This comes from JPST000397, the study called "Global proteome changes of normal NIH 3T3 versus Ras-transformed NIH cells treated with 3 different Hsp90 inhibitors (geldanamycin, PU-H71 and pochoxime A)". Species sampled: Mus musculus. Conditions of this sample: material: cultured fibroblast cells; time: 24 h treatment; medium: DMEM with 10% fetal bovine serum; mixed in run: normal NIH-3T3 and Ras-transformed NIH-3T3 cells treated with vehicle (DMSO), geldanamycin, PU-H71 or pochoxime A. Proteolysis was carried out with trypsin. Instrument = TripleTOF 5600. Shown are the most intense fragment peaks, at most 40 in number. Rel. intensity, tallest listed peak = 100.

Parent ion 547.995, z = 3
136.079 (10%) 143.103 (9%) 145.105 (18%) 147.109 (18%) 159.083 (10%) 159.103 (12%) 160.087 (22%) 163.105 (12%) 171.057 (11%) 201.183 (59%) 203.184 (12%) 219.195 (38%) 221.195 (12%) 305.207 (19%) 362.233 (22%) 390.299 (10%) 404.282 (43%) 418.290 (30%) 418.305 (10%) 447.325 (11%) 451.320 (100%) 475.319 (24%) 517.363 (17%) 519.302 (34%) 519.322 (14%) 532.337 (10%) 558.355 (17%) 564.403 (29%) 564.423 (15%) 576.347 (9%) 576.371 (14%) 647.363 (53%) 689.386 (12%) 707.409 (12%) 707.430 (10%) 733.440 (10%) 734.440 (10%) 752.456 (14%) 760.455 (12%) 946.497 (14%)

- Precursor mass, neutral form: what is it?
  1640.963 Da, found by subtracting 1.00728 from the m/z and multiplying the difference by 3.

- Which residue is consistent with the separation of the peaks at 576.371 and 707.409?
  That is a gap of 131.038, so it matches methionine (M) (residue mass 131.040).

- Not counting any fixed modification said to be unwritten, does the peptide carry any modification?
  Yes, specifically an iTRAQ 8-plex tag on the N-terminus and an iTRAQ 8-plex tag on K9.

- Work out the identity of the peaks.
  451.320 -> y1, 564.403 -> y2, 362.233 -> b1, 475.319 -> b2, 576.371 -> b3, 707.409 -> b4, 558.355 -> b3-H2O, 447.325 -> a2

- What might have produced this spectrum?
  (itraq8)-GITMLEEIK(itraq8) (very high, 99%)